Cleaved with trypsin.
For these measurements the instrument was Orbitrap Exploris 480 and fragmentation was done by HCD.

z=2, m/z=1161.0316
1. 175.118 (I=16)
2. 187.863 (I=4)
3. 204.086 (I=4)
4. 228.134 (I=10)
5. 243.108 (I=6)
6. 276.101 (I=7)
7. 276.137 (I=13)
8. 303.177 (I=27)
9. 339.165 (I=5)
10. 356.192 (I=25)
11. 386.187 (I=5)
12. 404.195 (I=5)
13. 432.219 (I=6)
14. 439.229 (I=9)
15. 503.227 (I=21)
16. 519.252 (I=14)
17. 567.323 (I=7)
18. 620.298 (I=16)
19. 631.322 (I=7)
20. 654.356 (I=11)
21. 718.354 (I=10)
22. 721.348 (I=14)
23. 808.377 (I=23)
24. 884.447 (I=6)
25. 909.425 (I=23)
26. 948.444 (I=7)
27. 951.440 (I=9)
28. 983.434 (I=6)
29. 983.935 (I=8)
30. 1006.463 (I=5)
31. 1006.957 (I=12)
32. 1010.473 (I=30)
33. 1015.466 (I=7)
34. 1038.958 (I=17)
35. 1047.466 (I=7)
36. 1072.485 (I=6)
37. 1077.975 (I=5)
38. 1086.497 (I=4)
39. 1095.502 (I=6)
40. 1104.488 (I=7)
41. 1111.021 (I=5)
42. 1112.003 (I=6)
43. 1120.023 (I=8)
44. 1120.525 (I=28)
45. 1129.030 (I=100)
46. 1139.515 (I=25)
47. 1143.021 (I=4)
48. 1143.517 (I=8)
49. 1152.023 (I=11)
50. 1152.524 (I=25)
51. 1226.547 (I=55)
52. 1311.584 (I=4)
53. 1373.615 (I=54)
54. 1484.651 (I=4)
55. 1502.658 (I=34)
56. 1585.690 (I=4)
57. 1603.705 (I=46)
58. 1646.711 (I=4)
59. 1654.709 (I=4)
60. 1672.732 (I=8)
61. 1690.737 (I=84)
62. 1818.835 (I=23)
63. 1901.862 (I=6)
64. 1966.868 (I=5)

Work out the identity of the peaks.
175.118 y1, 303.177 y2, 432.219 y3, 519.252 y4, 620.298 y5, 721.348 y6, 808.377 y7, 909.425 y8, 1010.473 y9, 1139.515 y10, 1226.547 y11, 1373.615 y12, 1502.658 y13, 1603.705 y14, 1690.737 y15, 1818.835 y16, 983.434 y17^2, 1047.466 y18^2, 1104.488 y19^2, 228.134 b2, 356.192 b3, 503.227 b4, 631.322 b5, 718.354 b6, 948.444 b8, 1095.502 b9, 1311.584 b11, 1484.651 y13-H2O, 1585.690 y14-H2O, 1672.732 y15-H2O, 1901.862 y17-CH4SO, 951.440 y17-CH4SO^2, 1015.466 y18-CH4SO^2, 1038.958 y18-NH3^2, 1072.485 y19-CH4SO^2, 339.165 b3-NH3, 439.229 b4-CH4SO, 567.323 b5-CH4SO, 654.356 b6-CH4SO, 884.447 b8-CH4SO, 1129.030 precursor-CH4SO^2, 1152.023 precursor-H2O^2, 1152.524 precursor-NH3^2, 243.108 int. NQ, 276.101 int. QM(ox), 276.137 int. M(ox)K, 404.195 int. QM(ox)K, 983.935 y17^2+i

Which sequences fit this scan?
* LNQM(ox)KSTEFSETTSTTSEQR - secure, 99%

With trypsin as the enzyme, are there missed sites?
1 left uncut: after K5.

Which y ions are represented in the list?
y1, y2, y3, y4, y5, y6, y7, y8, y9, y10, y11, y12, y13, y14, y15, y16, y17, y18 and y19.

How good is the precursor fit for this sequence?
Against the calculated m/z of 1161.0317, the error is -0.1 ppm.

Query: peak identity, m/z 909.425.
m/z 909.425: y8, the last 8 residues (TSTTSEQR), charge 1+.